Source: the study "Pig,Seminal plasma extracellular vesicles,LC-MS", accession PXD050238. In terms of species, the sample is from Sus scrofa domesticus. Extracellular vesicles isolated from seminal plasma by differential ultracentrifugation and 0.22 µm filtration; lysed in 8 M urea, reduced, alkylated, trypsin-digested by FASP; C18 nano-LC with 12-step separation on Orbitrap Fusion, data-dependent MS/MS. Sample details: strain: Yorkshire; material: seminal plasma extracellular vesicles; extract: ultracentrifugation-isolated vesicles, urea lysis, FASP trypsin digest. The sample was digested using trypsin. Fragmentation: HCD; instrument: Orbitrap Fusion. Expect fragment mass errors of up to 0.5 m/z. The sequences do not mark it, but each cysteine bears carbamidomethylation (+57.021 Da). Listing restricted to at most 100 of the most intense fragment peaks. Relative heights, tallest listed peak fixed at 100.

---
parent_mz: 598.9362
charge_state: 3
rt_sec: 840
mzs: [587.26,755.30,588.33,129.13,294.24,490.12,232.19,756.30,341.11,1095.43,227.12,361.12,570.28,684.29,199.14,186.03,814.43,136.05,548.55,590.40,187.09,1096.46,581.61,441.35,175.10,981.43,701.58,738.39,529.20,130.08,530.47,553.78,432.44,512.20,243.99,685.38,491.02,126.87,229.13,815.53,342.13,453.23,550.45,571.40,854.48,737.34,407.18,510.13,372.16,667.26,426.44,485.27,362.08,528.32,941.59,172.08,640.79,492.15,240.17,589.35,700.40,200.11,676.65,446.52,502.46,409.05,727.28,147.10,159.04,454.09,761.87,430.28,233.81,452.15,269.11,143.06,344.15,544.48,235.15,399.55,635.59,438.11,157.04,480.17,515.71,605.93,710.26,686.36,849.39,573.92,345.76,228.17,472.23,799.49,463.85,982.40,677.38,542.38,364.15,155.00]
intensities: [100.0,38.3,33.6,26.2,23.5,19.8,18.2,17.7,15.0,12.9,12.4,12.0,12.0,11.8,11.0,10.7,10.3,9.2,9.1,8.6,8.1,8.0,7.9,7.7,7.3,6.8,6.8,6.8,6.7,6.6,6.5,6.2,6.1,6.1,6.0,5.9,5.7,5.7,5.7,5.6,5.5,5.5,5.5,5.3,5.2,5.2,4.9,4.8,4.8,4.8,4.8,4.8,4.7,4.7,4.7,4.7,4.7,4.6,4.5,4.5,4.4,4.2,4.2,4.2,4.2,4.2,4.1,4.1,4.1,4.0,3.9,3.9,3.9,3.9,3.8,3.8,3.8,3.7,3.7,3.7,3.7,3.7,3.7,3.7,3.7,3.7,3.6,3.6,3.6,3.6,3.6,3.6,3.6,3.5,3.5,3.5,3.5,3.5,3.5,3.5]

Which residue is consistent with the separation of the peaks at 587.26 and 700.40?
They sit 113.14 apart, and that matches leucine or isoleucine (L/I) (residue mass 113.08).

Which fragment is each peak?
y2 (232.19) | y3 (361.12) | y4 (490.12) | y5 (587.26) | y5^2 (294.24) | y6 (700.40) | y7 (814.43) | y15^2 (854.48) | b6 (684.29) | b7 (755.30) | b9 (981.43) | b10 (1095.43) | b10^2 (548.55) | b6-NH3 (667.26) | a2 (147.10) | y4 iso1 (491.02) | y5 iso1 (588.33) | b6 iso1 (685.38) | b7 iso1 (756.30) | y7 iso1 (815.53) | b9 iso1 (982.40) | b10 iso1 (1096.46)

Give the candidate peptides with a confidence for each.
1. SSEHENAPENIPEEGR (99%)